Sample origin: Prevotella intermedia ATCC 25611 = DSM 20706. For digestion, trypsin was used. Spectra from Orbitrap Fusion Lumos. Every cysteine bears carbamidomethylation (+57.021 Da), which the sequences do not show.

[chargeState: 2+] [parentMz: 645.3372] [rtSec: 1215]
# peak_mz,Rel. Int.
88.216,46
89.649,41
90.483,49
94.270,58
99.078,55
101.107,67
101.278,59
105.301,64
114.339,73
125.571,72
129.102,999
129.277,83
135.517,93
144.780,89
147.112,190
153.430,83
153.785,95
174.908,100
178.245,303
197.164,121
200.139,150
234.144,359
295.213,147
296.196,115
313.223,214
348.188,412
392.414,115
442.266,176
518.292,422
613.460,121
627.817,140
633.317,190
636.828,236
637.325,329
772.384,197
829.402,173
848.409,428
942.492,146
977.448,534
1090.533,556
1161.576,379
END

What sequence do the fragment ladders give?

The neutral mass calculated from the precursor m/z 645.3372 and charge 2+ is 1288.660 Da.

Beginning at water plus a proton (19.018), read the y ions from the C-terminus:
y1 147.112: +128.094 = K
y2 234.144: +87.032 = S
y3 348.188: +114.044 = N
y5 518.292: +170.104 = possibly A + V, or G + L/I
y6 633.317: +115.025 = D
y8 848.409: +215.092 = possibly N + T, or Q + S
y9 977.448: +129.039 = E
y10 1090.533: +113.085 = L/I
y11 1161.576: +71.043 = A
Beyond the last y ion, up to the whole peptide (MH+): 128.09 = K

b ladder as read from the N-terminus, with a proton (1.007) as the base:
b2 200.139: +199.132 = possibly A + K
b3 313.223: +113.084 = L/I
b4 442.266: +129.043 = E
b ion 772.384: +330.118 = unidentified residues
b ion 829.402: +57.018 = G
b ion 942.492: +113.090 = L/I
From the last b ion up to MH+ less water: 329.16 = unidentified residues

The steps fix KALE(215.092 Da)DGLNSK, where a mass stands for residues that they leave open. Each L may be isoleucine.

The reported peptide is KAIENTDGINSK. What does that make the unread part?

215.092: NT, 215.091 by calculation
Calculated mass 1288.662 Da; observed 1288.660 Da.

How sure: 99%
Peaks accounted for: y1 147.11, y2 234.14, y3 348.19, y5 518.29, y6 633.32, y8 848.41, y9 977.45, y10 1090.53, y11 1161.58, b2 200.14, b3 313.22, b4 442.27, b7 772.38, b8 829.40, b9 942.49, y1-H2O 129.10, b3-H2O 295.21, b3-NH3 296.20, a1 101.11, precursor-NH3++ 636.83, precursor-NH3++ isotope 637.33